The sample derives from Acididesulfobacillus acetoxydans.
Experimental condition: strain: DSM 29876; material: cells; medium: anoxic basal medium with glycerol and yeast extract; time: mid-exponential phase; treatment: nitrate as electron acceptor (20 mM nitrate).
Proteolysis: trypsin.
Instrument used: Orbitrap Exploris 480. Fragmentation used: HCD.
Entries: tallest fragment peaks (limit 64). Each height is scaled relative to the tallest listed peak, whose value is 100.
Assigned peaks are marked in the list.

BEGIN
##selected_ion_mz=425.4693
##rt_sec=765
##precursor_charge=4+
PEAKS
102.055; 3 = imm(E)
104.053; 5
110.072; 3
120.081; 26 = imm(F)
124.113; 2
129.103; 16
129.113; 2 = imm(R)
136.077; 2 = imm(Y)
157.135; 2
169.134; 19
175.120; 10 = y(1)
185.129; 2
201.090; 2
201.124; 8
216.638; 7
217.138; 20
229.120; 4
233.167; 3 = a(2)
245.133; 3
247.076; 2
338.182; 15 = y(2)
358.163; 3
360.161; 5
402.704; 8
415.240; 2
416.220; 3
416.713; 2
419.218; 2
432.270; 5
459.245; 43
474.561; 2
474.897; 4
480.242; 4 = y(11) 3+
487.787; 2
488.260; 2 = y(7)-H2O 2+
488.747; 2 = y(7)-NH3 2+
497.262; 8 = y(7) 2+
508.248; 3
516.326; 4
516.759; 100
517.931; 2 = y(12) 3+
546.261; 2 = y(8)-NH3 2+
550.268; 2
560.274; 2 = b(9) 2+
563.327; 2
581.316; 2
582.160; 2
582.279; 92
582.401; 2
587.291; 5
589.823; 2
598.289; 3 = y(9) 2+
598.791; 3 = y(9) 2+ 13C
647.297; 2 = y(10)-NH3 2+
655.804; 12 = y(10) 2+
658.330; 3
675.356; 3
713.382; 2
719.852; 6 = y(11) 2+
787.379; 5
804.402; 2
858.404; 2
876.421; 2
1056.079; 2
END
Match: FIKDSDERQLEYR, very strong
Modifications: none
Monoisotopic mass: 1697.8373 Da
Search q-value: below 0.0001
From protein: S1 domain profile (DEACI_0540, A0A8S0XAI8)
Location: 100-112
Neutral mass: 1697.848 Da
Residues the ladder does not order: S5-D6, E7-Q9, L10-E11
Probably co-isolated: IMDIEAGDTRR (3+, m/z 426.22): b(2) 245.133, b(3) 360.161, y(3) 432.270, y(6) 675.356, y(7) 804.402